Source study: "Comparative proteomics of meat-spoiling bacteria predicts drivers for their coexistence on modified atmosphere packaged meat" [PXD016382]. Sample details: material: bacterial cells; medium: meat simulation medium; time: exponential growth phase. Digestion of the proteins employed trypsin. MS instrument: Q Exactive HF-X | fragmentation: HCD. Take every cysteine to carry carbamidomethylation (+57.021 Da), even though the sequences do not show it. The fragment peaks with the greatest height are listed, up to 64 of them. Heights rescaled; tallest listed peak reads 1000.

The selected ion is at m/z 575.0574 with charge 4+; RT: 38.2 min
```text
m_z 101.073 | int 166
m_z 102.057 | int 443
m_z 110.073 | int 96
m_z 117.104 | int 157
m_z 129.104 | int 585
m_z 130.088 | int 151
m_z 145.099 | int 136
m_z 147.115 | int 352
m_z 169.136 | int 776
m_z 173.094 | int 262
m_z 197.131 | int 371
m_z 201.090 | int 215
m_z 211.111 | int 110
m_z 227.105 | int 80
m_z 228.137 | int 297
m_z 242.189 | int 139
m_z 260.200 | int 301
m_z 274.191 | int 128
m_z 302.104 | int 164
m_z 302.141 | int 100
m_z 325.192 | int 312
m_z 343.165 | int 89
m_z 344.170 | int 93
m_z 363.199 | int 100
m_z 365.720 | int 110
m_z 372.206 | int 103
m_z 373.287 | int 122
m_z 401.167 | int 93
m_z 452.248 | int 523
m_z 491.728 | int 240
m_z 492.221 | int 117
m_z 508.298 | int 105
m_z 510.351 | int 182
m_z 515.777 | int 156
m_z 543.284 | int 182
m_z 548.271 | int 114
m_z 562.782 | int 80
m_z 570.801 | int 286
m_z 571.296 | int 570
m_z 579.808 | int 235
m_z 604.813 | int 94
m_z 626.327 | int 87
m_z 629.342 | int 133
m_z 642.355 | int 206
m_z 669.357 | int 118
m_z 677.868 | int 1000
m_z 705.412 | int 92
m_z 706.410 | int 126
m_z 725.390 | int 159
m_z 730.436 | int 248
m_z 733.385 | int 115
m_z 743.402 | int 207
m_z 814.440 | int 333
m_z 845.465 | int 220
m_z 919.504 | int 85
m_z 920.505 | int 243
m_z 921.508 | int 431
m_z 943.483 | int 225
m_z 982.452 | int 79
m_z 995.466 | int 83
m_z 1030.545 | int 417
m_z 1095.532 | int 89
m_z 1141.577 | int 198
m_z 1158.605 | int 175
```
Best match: LKDGEVTAEPVQGQN(deam)GYHIIK (prob. 99%)
Modified residues: deamidation on N15
Elemental formula: C101H161N27O34
Theoretical neutral mass: 2296.1699 Da
Mass error: +13.3 ppm
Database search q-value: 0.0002
Taxon: Carnobacterium divergens
Precursor neutral mass: 2296.200 Da
Residues the ladder does not order: L1-K2, D3-E5, G13-Q14, G16-Y17
Marked peaks:
677.868	y12^2
169.136	int. PV-28
129.104	y1-18
571.296	y10-17^2
452.248	y12^3
102.057	imm E
1030.545	y9
197.131	int. PV
147.115	y1
814.440	b8
325.192	int. PVQ
260.200	y2
228.137	int. VQ
570.801	precursor-17^4
173.094	int. TA
730.436	y6
579.808	y10^2
943.483	b9
845.465	y7
201.090	int. AE
743.402	b7
642.355	b6
1141.577	y10-17
510.351	y4
543.284	b5
1158.605	y10
101.073	imm Q
302.104	int. DGE
725.390	b7-18
515.777	y9^2
130.088	y1-17
242.189	b2
145.099	int. TA-28
629.342	y11^2
373.287	y3
669.357	y12-17^2
733.385	y13-18^2
365.720	y6^2
372.206	b7^2
302.141	int. TAE
363.199	b7-18^2
110.073	imm H
227.105	int. EP